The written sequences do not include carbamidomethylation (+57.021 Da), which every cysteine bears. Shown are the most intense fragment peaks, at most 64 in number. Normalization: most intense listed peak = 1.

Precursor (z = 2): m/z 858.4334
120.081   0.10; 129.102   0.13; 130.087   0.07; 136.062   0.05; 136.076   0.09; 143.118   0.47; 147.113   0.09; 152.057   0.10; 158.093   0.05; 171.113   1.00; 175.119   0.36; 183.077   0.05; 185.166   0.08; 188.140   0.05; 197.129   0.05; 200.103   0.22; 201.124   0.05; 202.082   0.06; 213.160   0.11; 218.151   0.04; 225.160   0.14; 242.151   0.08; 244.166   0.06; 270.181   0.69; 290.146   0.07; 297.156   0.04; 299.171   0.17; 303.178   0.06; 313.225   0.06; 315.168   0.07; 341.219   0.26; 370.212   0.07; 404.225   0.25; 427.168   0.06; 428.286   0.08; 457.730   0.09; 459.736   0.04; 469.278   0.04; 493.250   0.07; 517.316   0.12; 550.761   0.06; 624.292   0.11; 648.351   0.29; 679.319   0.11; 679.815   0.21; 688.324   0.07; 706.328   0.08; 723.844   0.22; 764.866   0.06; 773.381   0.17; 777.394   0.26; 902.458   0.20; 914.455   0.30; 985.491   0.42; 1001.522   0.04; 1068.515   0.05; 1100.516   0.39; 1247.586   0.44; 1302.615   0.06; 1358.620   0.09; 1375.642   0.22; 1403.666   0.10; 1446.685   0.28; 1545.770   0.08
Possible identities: {"AVVAQFDAHEMITQR": "near certain"}
Modifications: none; Monoisotopic mass: 1714.8461 Da; Precursor error: +3.6 ppm; Backbone bonds with an ion: 13 of 14; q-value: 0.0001; Observed mass: 1714.852 Da
Assignments:
120.081   0.10 = immonium F; 129.102   0.13 = ?; 130.087   0.07 = ?; 136.062   0.05 = ?; 136.076   0.09 = ?; 143.118   0.47 = a2; 147.113   0.09 = ?; 152.057   0.10 = ?; 158.093   0.05 = y1-NH3; 171.113   1.00 = b2; 175.119   0.36 = y1; 183.077   0.05 = ?; 185.166   0.08 = ?; 188.140   0.05 = ?; 197.129   0.05 = ?; 200.103   0.22 = internal AQ; 201.124   0.05 = ?; 202.082   0.06 = ?; 213.160   0.11 = ?; 218.151   0.04 = ?; 225.160   0.14 = ?; 242.151   0.08 = ?; 244.166   0.06 = ?; 270.181   0.69 = b3; 290.146   0.07 = ?; 297.156   0.04 = ?; 299.171   0.17 = internal VAQ; 303.178   0.06 = y2; 313.225   0.06 = a4; 315.168   0.07 = ?; 341.219   0.26 = b4; 370.212   0.07 = ?; 404.225   0.25 = y3; 427.168   0.06 = ?; 428.286   0.08 = ?; 457.730   0.09 = y7^2+; 459.736   0.04 = ?; 469.278   0.04 = b5; 493.250   0.07 = y8^2+; 517.316   0.12 = y4; 550.761   0.06 = y9^2+; 624.292   0.11 = y10^2+; 648.351   0.29 = y5; 679.319   0.11 = y11-H2O^2+; 679.815   0.21 = y11-NH3^2+; 688.324   0.07 = y11^2+; 706.328   0.08 = ?; 723.844   0.22 = y12^2+; 764.866   0.06 = y13-NH3^2+; 773.381   0.17 = y13^2+; 777.394   0.26 = y6; 902.458   0.20 = ?; 914.455   0.30 = y7; 985.491   0.42 = y8; 1001.522   0.04 = ?; 1068.515   0.05 = b10; 1100.516   0.39 = y9; 1247.586   0.44 = y10; 1302.615   0.06 = ?; 1358.620   0.09 = y11-NH3; 1375.642   0.22 = y11; 1403.666   0.10 = ?; 1446.685   0.28 = y12; 1545.770   0.08 = ?

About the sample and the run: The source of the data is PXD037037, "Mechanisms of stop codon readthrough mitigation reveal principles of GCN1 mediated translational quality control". Species listed for the study: Caenorhabditis elegans and Homo sapiens. Digestion enzyme: trypsin. Tandem mass spectra were obtained on Q Exactive HF by means of HCD fragmentation.